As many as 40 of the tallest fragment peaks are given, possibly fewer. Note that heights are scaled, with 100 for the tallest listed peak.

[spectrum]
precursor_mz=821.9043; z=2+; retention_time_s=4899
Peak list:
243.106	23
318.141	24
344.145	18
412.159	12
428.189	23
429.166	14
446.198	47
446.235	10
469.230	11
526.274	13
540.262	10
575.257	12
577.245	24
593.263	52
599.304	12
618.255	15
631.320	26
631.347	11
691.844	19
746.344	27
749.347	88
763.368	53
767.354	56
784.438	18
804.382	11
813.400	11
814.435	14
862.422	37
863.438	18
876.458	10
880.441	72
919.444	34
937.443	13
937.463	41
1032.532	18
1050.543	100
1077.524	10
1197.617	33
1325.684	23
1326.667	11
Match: EPAPDSGLLGLFQGQN
Conf.: 90%
Modified residues: none
Elemental formula: C72H111N19O25
Precursor error: -3.5 ppm
Backbone bonds with an ion: 6 of 15
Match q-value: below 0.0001
Taxon: Homo sapiens
Precursor neutral mass: 1641.794 Da
Specificity: one end was not made by the enzyme
Ions assigned:
318.14 → y3
428.19 → y4-H2O
429.17 → y4-NH3
446.20 → y4
593.26 → y5
746.34 → y7-NH3
749.35 → b8-H2O
763.37 → y7
767.35 → b8
813.40 → parent-NH3++
862.42 → b9-H2O
876.46 → y8
880.44 → b9
919.44 → b10-H2O
937.46 → b10
1032.53 → b11-H2O
1050.54 → b11
1197.62 → b12
1325.68 → b13

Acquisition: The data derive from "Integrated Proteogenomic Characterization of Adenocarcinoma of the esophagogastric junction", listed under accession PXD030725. Species sampled: Homo sapiens. Sample conditions: material: esophagogastric junction tissue. Protease for the digest: trypsin. Instrument of acquisition: autoflex.